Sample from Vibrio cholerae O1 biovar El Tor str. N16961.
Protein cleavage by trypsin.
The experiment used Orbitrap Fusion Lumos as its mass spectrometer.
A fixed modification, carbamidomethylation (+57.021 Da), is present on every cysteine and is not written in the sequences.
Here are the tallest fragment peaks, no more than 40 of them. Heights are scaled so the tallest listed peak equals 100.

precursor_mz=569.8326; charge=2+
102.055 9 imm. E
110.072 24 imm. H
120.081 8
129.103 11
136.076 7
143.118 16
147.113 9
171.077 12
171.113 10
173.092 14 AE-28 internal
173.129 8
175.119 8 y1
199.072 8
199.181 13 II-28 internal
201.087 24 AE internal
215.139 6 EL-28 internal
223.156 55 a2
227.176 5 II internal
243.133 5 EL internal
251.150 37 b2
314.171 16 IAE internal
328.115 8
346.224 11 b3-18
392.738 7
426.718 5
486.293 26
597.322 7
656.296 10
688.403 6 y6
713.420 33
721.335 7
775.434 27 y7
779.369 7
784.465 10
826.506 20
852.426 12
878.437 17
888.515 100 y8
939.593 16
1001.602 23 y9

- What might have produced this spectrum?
  1) HIISIAELSR (very high, 99%)

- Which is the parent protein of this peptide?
  Aspartate carbamoyltransferase catalytic subunit (pyrB, Q9KP66), residues 9 to 18.

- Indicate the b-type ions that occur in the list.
  b2.